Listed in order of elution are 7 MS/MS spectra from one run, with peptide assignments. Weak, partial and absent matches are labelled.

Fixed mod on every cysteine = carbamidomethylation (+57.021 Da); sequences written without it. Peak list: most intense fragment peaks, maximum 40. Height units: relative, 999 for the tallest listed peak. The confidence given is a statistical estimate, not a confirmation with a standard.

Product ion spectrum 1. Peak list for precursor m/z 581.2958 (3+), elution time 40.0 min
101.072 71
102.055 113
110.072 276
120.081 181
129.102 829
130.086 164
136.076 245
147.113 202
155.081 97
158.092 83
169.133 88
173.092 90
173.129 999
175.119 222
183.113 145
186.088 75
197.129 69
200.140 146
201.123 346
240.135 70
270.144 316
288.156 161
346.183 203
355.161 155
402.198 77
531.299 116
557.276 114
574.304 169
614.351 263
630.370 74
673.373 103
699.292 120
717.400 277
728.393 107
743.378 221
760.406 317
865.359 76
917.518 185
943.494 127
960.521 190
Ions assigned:
m/z 147.113: y1+
m/z 614.351: y5+
m/z 728.393: y6+
m/z 129.102: y1-H2O+
m/z 130.086: y1-NH3+
m/z 699.292: b7-NH3+
m/z 102.055: a1+
m/z 173.092: a2+
m/z 101.072: imm. Q
Sequence: EANSKADPSLNPEQLK isolated at M+1 (30%) / EAN[Deamidated]SKADPSLNPEQLK (30%) / another sequence or form (40%)
Deamidation and a 13C precursor both add about 1 Da.
Neutral mass: 1740.866 Da (M+1 peak)

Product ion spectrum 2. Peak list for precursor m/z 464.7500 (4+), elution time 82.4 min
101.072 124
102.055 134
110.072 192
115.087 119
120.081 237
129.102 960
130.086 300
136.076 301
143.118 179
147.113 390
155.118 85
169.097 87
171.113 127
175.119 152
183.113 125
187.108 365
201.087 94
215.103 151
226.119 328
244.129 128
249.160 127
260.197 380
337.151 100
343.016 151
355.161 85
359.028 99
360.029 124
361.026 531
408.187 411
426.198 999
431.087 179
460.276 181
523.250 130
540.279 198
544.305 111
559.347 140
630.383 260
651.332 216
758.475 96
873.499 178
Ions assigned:
m/z 147.113: y1+
m/z 260.197: y2+
m/z 460.276: y4+
m/z 559.347: y5+
m/z 630.383: y6+
m/z 758.475: y7+
m/z 873.499: y8+
m/z 544.305: y10++
m/z 129.102: y1-H2O+
m/z 130.086: y1-NH3+
m/z 355.161: b3-H2O+
m/z 426.198: b4-H2O+
m/z 523.250: b5-H2O+
m/z 102.055: a1+
m/z 101.072: imm. Q
Sequence: EDKAPQVDVDKAVAELK isolated at M+1 (90%)
Source protein: Glycine--tRNA ligase (GARS1, P41250) | Neutral mass: 1854.971 Da (M+1 peak)

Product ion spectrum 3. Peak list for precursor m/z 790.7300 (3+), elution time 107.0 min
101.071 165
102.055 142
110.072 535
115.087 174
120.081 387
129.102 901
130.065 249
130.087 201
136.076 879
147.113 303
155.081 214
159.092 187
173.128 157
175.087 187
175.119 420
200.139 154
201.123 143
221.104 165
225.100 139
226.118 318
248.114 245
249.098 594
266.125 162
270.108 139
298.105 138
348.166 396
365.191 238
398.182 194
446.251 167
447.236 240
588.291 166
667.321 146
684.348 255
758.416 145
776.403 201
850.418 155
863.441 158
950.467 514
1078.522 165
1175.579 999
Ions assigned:
m/z 175.119: y1+
m/z 776.403: y6+
m/z 863.441: y7+
m/z 950.467: y8+
m/z 1078.522: y9+
m/z 1175.579: y10+
m/z 588.291: y10++
m/z 266.125: b2+
m/z 365.191: b3+
m/z 684.348: b6+
m/z 248.114: b2-H2O+
m/z 249.098: b2-NH3+
m/z 348.166: b3-NH3+
m/z 446.251: b4-H2O+
m/z 447.236: b4-NH3+
m/z 667.321: b6-NH3+
m/z 101.071: a1+
m/z 155.081: internal GP
m/z 225.100: internal SH
m/z 226.118: internal PQ
m/z 398.182: internal PWN
m/z 110.072: imm. H
m/z 136.076: imm. Y
m/z 159.092: imm. W
Sequence: QHVVYGPWNLPQSSYSHLTR isolated at M+1 (80%) / QHVVYGPWN[Deamidated]LPQSSYSHLTR (10%)
Deamidation and a 13C precursor both add about 1 Da.
Source protein: Extracellular matrix protein 1 (ECM1, Q16610) | Neutral mass: 2369.168 Da (M+1 peak)

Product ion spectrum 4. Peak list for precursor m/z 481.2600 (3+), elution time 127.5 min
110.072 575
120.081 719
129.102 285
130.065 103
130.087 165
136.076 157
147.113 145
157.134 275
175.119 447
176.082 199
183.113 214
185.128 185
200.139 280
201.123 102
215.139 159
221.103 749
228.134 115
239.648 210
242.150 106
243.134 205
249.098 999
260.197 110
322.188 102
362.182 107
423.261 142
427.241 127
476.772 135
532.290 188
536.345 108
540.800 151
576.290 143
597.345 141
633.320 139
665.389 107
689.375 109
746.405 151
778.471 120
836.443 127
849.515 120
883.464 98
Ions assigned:
m/z 175.119: y1+
m/z 322.188: y2+
m/z 239.648: y3++
m/z 427.241: y6++
m/z 476.772: y7++
m/z 540.800: y8++
m/z 597.345: y9++
m/z 249.098: b2+
m/z 362.182: b3+
m/z 576.290: y4-NH3+
m/z 689.375: y5-NH3+
m/z 836.443: y6-NH3+
m/z 532.290: y8-NH3++
m/z 221.103: a2+
m/z 200.139: internal QV-CO
m/z 228.134: internal QV
m/z 242.150: internal IQ
m/z 110.072: imm. H
m/z 120.081: imm. F
Sequence: [Gln->pyro-Glu]-QHIQVFIDRFR (99%)
Source protein: ATP-binding cassette sub-family F member 3 (ABCF3, Q9NUQ8) | Neutral mass: 1440.758 Da

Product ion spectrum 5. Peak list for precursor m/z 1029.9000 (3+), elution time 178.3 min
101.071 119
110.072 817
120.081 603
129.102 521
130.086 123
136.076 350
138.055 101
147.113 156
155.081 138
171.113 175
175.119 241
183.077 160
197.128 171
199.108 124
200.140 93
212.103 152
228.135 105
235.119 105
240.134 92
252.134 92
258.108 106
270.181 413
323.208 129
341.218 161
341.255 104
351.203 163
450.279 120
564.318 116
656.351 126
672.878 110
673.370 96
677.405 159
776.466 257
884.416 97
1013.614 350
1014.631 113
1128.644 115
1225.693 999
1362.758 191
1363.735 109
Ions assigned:
m/z 175.119: y1+
m/z 1013.614: y10+
m/z 1128.644: y11+
m/z 1225.693: y12+
m/z 1362.758: y13+
m/z 270.181: b3+
m/z 656.351: b13++
m/z 672.878: y13-H2O++
m/z 673.370: y13-NH3++
m/z 129.102: a2+
m/z 171.113: internal GL
m/z 200.140: internal LN-CO
m/z 228.135: internal LN
m/z 235.119: internal HP
m/z 341.218: internal GLVA
m/z 101.071: imm. Q
m/z 110.072: imm. H
Sequence: VGLVASQKNDLDAVALMHPDGSAVVVVLNR (60%) / another sequence or form (40%)
Neutral mass: 3086.678 Da

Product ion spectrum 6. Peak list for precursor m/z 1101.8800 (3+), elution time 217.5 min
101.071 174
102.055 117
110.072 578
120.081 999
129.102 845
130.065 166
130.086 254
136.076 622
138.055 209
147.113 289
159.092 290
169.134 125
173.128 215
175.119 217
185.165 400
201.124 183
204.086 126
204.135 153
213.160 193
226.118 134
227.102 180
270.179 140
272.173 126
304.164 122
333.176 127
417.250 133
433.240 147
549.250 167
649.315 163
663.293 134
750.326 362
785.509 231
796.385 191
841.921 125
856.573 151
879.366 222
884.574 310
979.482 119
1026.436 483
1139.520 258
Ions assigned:
m/z 147.113: y1+
m/z 333.176: y3+
m/z 549.250: y5+
m/z 663.293: y6+
m/z 750.326: y7+
m/z 879.366: y8+
m/z 1026.436: y9+
m/z 1139.520: y10+
m/z 213.160: b2+
m/z 270.179: b3+
m/z 417.250: b4+
m/z 785.509: b7+
m/z 884.574: b8+
m/z 129.102: y1-H2O+
m/z 130.086: y1-NH3+
m/z 185.165: a2+
m/z 856.573: a8+
m/z 173.128: internal SL-CO
m/z 201.124: internal SL
m/z 227.102: internal PE
m/z 304.164: internal VGF
m/z 102.055: imm. E
m/z 120.081: imm. F
m/z 136.076: imm. Y
Sequence: LVGFVIRVPESTGEESLSTYIFESNSEGEK (90%)
Source protein: DCC-interacting protein 13-beta (APPL2, Q8NEU8) | Neutral mass: 3302.618 Da

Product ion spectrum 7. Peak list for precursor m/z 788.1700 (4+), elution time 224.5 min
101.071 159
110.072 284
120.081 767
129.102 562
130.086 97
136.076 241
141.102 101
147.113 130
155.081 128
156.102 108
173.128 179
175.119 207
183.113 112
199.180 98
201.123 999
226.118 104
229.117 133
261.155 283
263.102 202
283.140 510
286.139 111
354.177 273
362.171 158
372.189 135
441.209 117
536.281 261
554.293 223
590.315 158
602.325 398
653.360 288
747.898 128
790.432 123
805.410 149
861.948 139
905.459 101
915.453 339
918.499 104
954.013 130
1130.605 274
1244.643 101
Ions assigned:
m/z 147.113: y1+
m/z 261.155: y2+
m/z 590.315: y5+
m/z 790.432: y7+
m/z 905.459: y8+
m/z 1130.605: y10+
m/z 1244.643: y11+
m/z 747.898: y13++
m/z 805.410: y14++
m/z 861.948: y15++
m/z 918.499: y16++
m/z 954.013: y17++
m/z 229.117: b2+
m/z 129.102: y1-H2O+
m/z 130.086: y1-NH3+
m/z 372.189: y3-H2O+
m/z 201.123: a2+
m/z 155.081: internal PG
m/z 263.102: internal FD
m/z 283.140: internal PGQ
m/z 286.139: internal DVA
m/z 354.177: internal PGQA
m/z 362.171: internal VFD
m/z 441.209: internal PGQAS
m/z 554.293: internal PGQASL
m/z 101.071: imm. Q
m/z 110.072: imm. H
m/z 120.081: imm. F
Sequence: DIPGQASLVFDVALLDLHNPKDSISIENK isolated at M+1 (90%)
Source protein: Peptidyl-prolyl cis-trans isomerase FKBP9 (FKBP9, O95302) | Neutral mass: 3148.651 Da (M+1 peak)

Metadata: The sample material stems from Homo sapiens. The study profiles proteomes of primary human endothelial cells and fibroblasts activated with interleukin 1-beta, fractionated into secreted, cytoplasmic and nuclear proteins, to define cell type-specific inflammatory signatures. This dataset holds the cytoplasmic fraction of untreated (control) normal human dermal fibroblasts, with biological and technical replicates. Recorded for this sample: material: primary fibroblasts; treatment: untreated control; extract: cytoplasmic fraction; method: LC-MS/MS data-dependent, Q Exactive, label-free. The digestion used trypsin. Ions fragmented via HCD.